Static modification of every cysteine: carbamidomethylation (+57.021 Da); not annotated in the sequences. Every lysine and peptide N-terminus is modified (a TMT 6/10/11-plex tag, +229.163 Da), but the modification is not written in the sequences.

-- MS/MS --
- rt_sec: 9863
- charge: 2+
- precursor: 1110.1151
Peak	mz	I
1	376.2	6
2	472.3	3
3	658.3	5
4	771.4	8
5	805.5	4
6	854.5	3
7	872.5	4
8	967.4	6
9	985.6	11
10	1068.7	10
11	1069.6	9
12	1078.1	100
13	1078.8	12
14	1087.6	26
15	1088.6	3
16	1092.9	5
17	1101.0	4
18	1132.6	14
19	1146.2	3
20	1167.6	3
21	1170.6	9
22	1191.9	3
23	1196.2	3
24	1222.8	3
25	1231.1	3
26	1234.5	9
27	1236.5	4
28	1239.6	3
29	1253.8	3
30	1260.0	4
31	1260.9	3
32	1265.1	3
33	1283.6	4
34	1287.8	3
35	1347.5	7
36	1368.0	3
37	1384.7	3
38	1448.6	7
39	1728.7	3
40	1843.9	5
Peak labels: {"376.2": "y1", "472.3": "b2", "658.3": "b3", "771.4": "b4", "805.5": "y5", "854.5": "b5-H2O", "872.5": "b5", "967.4": "b6-H2O", "985.6": "b6", "1087.6": "y8", "1088.6": "y8 13C", "1101.0": "precursor-H2O++", "1132.6": "b7", "1234.5": "y9", "1347.5": "y10", "1448.6": "y11", "1843.9": "b14"}
Best match: LEWLTLM[+15.9949]PNASNLDK (99%)
PTMs: oxidation on M7
Calculated mass: 2218.2073 Da
Explained intensity: 39%
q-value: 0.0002
Species: Homo sapiens
Measured neutral mass: 2218.216 Da
Residues whose order the peaks leave open: L1-E2, P8-A10, S11-D14

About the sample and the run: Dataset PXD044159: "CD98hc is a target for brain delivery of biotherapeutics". Organism(s): Homo sapiens. Enzymatic digestion was performed using trypsin. Mass spectrometer: Orbitrap Fusion. Fragmentation method: CID. Low-resolution MS/MS; allow 0.5 m/z on fragment masses.